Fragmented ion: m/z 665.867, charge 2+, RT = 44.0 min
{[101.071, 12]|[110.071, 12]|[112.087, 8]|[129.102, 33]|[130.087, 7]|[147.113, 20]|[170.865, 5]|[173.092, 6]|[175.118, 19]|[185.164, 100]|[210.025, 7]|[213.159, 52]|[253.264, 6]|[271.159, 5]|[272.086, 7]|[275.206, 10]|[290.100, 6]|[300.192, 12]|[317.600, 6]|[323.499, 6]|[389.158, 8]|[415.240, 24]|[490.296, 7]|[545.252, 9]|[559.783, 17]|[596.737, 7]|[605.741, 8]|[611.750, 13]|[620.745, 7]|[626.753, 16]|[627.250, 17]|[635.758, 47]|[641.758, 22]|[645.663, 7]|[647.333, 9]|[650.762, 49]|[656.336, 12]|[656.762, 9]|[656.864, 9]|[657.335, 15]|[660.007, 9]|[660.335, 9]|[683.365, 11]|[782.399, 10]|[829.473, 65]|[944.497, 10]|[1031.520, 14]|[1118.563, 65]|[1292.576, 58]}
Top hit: LVSSDPEINTKK - very strong
Elemental formula: C57H99N15O21; Calculated mass: 1329.7140 Da; Matched intensity: 51%; Backbone bonds with an ion: 7 of 11; Species: Homo sapiens; Stretches of unproven order: L1-V2, P6-I8, N9-T10
Explained peaks: 129.102 (y1-H2O) | 130.087 (y1-NH3) | 147.113 (y1) | 185.164 (a2) | 213.159 (b2) | 275.206 (y2) | 300.192 (b3) | 415.240 (y7++) | 490.296 (y4) | 559.783 (y10++) | 656.864 (prec-H2O++) | 683.365 (PEINTK internal) | 829.473 (y7) | 944.497 (y8) | 1031.520 (y9) | 1118.563 (y10)

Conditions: The study covers Homo sapiens and Mus musculus. Peptides were produced with trypsin as the protease. MS/MS acquired on Q Exactive.